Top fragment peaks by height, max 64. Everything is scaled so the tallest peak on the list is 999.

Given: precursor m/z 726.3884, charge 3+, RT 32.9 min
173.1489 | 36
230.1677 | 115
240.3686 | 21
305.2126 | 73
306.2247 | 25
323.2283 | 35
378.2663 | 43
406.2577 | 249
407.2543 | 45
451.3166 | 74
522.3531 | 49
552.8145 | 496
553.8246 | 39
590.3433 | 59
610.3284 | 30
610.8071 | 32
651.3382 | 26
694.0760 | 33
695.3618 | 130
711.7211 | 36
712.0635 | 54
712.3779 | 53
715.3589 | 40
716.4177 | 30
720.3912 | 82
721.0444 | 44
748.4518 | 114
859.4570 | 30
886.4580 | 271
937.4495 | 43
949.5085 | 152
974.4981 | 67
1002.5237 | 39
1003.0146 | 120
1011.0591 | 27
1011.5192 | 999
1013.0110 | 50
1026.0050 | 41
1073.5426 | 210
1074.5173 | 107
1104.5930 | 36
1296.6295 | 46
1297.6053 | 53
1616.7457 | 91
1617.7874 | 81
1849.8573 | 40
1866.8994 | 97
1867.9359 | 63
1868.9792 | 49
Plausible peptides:
- [+304.2071]-TPSPAAEDAREPEAK[+304.2071] (very high, 99%)
Chemical formula: C81[13C]14H155N21[15N]4O32; Calculated monoisotopic mass: 2176.1621 Da; Backbone bonds with an ion: 7 of 14; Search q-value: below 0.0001; Species: Homo sapiens; Observed mass: 2176.143 Da
Assigned peaks: 305.2126: tag ion, 378.2663: a1, 406.2577: b1, 451.3166: y1, 522.3531: y2, 552.8145: y7++, 590.3433: b3, 610.3284: y8++, 715.3589: b11++, 720.3912: parent-H2O+++, 748.4518: y4, 886.4580: y14++, 1073.5426: b8

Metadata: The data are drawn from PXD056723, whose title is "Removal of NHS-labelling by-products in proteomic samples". The study covers Homo sapiens and Bos taurus. Sample conditions: strain: Expi293; material: cell line tryptic peptides; treatment: Tris quench. The peptides result from digestion with trypsin. Instrument: Orbitrap Ascend, HCD.